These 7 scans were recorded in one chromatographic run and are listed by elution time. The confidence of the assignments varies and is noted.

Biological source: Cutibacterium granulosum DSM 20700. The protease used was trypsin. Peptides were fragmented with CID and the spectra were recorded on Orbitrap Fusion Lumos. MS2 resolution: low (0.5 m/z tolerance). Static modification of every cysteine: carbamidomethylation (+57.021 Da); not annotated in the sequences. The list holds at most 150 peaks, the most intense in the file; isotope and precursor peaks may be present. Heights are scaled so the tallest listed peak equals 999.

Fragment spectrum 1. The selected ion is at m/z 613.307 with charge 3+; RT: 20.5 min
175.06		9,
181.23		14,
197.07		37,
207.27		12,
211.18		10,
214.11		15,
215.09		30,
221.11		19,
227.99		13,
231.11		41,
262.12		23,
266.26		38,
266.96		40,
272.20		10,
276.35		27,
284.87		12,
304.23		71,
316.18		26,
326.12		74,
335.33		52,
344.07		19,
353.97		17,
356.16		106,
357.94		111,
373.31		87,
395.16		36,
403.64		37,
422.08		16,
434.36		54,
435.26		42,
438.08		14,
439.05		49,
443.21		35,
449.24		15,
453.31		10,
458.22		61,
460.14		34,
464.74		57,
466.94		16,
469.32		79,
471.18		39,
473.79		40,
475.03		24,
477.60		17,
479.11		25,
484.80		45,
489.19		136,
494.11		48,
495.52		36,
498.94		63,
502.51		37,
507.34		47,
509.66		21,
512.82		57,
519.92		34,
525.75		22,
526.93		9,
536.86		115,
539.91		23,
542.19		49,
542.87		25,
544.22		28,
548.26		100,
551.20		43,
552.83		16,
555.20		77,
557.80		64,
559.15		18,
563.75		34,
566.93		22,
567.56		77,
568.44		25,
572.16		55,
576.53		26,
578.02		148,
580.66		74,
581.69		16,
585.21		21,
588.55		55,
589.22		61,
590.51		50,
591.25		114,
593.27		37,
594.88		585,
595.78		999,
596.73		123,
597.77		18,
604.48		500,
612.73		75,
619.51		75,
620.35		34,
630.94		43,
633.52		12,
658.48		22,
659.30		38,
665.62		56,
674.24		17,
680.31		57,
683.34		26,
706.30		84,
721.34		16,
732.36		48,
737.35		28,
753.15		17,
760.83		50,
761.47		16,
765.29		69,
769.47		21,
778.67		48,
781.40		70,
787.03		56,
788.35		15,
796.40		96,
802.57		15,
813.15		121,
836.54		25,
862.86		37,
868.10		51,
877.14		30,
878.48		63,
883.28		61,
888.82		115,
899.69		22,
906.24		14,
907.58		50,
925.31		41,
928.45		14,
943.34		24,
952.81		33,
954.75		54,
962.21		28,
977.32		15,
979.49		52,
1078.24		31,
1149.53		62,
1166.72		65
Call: unknown

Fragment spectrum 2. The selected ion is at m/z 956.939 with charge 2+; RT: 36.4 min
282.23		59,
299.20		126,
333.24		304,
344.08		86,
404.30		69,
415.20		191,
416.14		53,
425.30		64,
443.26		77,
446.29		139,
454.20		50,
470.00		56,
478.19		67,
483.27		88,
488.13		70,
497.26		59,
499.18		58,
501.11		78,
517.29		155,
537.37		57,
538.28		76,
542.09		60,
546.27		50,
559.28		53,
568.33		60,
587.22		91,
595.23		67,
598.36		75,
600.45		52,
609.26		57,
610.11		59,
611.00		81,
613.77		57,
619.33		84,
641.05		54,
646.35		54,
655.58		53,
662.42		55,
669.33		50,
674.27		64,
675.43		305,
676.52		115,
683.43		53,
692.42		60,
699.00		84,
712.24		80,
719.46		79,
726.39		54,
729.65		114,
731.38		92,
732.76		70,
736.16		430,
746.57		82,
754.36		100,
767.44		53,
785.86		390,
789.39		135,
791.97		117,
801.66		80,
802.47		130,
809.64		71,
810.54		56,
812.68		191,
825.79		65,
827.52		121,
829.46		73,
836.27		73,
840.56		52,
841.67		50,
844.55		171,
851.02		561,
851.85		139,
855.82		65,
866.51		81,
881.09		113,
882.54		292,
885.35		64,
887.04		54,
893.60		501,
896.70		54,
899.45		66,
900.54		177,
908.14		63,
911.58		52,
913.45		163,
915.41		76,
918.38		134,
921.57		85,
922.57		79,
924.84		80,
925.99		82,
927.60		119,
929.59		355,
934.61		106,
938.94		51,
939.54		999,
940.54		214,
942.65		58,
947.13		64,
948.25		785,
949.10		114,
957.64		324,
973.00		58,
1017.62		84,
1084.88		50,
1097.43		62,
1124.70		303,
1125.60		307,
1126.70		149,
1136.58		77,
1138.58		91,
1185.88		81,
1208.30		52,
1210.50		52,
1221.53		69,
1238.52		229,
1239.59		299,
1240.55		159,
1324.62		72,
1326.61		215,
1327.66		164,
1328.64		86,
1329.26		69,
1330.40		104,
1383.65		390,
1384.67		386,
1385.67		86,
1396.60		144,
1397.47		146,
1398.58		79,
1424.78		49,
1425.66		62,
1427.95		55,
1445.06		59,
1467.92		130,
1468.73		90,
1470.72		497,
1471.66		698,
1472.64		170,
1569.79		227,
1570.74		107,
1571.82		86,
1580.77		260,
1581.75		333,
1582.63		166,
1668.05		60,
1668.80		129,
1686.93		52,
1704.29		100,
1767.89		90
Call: no reliable match

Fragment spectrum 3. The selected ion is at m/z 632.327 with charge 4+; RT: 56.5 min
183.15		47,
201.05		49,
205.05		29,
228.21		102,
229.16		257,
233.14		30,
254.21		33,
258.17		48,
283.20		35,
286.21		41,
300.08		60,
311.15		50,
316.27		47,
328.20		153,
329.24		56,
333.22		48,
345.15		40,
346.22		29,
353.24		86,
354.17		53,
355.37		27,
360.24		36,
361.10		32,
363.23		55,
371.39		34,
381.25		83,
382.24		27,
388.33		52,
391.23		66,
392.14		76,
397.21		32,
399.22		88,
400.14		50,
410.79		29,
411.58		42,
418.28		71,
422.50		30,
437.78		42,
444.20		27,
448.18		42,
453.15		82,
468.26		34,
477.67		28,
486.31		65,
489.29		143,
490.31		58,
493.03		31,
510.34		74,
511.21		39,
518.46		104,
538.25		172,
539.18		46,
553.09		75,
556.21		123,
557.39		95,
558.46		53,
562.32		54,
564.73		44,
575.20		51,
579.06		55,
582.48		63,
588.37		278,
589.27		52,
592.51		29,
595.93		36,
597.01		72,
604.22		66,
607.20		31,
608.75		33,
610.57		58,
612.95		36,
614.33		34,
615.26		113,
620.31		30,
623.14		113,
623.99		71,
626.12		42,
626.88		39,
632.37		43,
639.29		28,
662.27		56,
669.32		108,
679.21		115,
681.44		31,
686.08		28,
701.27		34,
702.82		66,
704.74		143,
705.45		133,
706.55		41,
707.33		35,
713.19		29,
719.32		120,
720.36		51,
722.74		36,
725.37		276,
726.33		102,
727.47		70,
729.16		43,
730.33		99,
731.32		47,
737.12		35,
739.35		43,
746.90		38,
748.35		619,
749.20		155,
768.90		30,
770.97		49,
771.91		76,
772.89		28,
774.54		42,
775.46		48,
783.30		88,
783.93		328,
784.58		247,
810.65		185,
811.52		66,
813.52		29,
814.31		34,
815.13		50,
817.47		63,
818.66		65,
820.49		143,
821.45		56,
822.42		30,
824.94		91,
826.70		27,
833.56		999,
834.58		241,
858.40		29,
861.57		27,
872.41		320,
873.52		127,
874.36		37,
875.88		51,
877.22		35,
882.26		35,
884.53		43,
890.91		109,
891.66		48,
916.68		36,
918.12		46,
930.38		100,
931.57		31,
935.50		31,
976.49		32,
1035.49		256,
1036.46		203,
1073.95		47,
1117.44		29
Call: unidentified

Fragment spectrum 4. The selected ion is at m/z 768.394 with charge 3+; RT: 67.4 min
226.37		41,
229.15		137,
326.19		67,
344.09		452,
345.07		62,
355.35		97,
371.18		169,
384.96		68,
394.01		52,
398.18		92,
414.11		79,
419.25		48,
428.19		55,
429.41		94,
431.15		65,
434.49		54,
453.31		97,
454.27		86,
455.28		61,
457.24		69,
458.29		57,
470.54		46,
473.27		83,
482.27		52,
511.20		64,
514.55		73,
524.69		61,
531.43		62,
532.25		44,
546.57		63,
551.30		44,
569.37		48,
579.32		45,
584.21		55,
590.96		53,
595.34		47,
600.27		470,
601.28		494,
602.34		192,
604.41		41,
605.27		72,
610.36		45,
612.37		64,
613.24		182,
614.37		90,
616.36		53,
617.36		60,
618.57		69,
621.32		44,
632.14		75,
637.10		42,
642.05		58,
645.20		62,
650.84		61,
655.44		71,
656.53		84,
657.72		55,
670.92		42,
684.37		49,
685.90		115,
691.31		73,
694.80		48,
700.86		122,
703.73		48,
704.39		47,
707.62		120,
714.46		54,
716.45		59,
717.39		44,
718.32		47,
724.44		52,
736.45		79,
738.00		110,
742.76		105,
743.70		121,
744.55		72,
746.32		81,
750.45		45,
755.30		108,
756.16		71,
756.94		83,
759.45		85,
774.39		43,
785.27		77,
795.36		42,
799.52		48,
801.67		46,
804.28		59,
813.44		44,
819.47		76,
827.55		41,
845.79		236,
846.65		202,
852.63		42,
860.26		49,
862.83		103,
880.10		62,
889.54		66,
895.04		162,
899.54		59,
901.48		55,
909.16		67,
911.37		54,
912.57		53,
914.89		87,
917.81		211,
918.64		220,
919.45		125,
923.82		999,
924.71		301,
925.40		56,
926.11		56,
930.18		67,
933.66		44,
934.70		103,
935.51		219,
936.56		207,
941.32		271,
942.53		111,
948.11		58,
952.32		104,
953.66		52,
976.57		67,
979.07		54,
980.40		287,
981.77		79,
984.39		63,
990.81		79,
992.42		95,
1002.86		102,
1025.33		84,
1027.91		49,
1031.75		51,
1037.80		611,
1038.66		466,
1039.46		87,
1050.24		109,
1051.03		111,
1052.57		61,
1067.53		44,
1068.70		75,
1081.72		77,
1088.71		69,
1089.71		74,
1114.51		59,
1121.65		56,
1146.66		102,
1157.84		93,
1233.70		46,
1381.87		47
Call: unidentified

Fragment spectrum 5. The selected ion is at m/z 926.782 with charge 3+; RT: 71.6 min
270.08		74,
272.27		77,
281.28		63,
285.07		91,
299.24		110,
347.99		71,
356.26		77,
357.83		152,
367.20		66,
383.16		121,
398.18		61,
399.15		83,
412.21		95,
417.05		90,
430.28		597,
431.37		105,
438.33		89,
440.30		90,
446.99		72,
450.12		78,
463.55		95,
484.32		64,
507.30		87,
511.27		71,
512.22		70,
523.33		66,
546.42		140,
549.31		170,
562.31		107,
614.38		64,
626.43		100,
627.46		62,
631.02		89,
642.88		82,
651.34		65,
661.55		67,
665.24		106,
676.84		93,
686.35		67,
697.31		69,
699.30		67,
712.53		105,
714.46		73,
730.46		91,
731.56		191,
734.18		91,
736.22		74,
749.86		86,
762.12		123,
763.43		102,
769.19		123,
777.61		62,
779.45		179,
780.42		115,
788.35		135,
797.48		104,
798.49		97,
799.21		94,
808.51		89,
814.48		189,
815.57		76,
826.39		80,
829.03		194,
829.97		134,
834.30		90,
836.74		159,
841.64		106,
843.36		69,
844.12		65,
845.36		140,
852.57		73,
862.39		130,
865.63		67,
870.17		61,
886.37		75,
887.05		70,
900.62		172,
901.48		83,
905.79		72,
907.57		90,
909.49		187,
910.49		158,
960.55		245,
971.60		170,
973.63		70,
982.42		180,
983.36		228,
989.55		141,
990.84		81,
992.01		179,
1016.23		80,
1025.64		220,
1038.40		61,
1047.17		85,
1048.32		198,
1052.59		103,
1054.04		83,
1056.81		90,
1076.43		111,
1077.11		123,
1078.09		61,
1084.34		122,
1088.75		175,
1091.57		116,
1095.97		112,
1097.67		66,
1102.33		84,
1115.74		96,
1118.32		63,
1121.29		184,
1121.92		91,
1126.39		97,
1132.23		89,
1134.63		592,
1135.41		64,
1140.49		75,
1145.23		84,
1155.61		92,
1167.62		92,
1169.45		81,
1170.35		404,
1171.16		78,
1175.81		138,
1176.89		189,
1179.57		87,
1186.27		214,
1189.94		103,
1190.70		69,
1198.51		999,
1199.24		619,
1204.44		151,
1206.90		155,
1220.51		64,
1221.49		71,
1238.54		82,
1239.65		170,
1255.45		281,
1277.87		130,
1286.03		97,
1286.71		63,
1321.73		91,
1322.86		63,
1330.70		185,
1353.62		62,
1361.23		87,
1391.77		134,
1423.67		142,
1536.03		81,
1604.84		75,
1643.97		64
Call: no peptide assigned

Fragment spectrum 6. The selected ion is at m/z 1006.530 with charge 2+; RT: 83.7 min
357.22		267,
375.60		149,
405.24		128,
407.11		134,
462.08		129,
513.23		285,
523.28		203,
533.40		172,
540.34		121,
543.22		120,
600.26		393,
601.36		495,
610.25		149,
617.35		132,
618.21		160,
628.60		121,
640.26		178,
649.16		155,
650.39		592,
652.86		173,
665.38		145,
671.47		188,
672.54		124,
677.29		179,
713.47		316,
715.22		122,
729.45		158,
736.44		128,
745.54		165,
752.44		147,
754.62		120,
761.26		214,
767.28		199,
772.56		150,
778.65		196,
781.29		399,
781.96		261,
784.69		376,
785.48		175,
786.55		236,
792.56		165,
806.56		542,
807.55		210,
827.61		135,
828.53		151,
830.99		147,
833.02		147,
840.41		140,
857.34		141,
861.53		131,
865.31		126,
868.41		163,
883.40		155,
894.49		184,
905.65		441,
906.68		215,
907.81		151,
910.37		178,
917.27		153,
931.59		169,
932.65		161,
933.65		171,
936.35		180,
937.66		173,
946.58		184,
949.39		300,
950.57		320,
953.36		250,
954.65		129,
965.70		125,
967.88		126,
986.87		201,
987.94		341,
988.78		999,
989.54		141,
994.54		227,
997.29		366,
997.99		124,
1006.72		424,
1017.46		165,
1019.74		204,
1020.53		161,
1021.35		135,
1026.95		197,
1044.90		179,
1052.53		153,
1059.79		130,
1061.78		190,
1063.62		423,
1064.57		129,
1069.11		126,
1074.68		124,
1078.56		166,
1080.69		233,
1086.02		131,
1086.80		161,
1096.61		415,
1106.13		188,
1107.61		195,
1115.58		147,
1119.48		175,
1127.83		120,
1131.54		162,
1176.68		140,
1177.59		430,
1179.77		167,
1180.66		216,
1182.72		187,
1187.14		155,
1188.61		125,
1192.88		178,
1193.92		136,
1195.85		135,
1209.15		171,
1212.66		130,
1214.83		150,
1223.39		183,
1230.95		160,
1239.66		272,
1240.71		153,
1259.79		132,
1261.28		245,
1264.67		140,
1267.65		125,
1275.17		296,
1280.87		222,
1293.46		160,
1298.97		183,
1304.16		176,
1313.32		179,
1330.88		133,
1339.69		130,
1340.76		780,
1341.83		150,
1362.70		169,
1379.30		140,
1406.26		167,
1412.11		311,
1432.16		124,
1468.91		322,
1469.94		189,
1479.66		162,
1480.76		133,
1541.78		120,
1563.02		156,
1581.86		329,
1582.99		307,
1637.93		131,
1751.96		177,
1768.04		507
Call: no reliable match

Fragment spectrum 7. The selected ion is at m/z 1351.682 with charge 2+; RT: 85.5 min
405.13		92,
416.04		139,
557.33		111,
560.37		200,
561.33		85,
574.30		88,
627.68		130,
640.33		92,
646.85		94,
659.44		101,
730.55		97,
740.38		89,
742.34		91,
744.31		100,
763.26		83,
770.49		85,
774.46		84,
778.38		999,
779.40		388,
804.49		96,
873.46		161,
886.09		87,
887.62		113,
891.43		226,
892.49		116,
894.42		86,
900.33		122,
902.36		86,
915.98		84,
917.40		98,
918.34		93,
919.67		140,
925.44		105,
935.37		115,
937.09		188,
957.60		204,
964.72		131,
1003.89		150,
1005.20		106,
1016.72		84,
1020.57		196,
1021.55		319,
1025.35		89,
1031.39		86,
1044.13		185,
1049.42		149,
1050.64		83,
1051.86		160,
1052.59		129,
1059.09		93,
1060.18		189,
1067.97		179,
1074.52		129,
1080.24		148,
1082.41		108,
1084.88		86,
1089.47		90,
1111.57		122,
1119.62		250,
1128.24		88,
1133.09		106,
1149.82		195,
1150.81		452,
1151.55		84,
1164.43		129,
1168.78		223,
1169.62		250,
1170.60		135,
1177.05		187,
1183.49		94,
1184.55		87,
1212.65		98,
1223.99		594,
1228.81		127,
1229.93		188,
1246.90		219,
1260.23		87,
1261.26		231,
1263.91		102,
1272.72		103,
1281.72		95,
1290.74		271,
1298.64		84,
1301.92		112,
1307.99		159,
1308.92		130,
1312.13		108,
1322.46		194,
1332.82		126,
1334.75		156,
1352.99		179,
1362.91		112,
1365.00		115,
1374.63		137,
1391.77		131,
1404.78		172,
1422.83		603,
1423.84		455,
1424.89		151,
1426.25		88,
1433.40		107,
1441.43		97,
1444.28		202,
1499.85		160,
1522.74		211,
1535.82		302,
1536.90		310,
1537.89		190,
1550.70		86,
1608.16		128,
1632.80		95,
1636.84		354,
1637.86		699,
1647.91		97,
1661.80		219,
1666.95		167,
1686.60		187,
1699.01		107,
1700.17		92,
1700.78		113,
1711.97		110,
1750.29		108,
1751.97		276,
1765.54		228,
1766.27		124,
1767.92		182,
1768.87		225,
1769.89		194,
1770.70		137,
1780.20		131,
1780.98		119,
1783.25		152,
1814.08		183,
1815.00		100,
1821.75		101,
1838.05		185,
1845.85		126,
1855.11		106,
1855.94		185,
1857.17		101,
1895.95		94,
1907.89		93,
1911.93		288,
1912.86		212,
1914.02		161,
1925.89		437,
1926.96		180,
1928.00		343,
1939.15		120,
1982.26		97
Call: no reliable match